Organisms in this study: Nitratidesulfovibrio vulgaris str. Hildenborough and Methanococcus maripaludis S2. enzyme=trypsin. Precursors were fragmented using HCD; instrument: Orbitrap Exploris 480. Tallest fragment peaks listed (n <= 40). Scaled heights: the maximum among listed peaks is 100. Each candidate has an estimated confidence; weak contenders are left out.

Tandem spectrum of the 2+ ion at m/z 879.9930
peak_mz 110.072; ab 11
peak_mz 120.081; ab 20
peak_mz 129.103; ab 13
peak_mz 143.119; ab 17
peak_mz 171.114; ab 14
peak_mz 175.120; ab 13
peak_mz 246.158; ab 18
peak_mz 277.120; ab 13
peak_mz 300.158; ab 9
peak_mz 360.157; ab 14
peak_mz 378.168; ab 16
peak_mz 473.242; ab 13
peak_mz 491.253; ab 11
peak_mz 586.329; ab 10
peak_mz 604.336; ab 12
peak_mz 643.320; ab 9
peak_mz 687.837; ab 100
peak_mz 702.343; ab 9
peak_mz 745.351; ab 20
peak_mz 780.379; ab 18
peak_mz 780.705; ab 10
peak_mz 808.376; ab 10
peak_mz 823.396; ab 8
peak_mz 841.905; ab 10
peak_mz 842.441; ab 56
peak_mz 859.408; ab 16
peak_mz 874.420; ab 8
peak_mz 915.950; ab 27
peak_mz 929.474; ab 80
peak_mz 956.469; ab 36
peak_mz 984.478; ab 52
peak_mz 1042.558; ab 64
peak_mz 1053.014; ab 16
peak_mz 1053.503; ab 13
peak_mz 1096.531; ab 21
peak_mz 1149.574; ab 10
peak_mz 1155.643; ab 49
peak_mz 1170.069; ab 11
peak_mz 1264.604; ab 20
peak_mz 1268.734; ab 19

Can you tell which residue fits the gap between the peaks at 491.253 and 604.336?
Measured gap 113.083 versus residue mass 113.084: a match to leucine or isoleucine (L/I).

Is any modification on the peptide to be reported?
No reportable modification.

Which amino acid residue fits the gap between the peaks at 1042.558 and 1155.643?
The spacing comes out at 113.085. That corresponds to leucine or isoleucine (L/I), residue mass 113.084.

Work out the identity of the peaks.
| m/z | ion |
|---|---|
| 929.474 | y9 |
| 1042.558 | y10 |
| 842.441 | y8 |
| 1155.643 | y11 |
| 120.081 | immonium F |
| 1268.734 | y12 |
| 246.158 | y2 |
| 378.168 | b3 |
| 360.157 | b3-H2O |
| 473.242 | b4-H2O |
| 277.120 | b2 |
| 175.120 | y1 |
| 604.336 | b5 |
| 491.253 | b4 |
| 586.329 | b5-H2O |

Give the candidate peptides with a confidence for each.
FETLLLLSPELAADAR
Probability correct: 0.99
Other contenders: none close

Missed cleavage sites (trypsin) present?
There are none.

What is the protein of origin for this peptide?
Small ribosomal subunit protein bS6 (rpsF, Q72DH3, Nitratidesulfovibrio vulgaris), residues 4 to 19.

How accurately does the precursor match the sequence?
Expected m/z 879.9855; deviation +8.6 ppm.

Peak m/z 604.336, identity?
The ion b5 gives the peak at m/z 604.336; it corresponds to the first 5 residues (FETLL), charge 1+.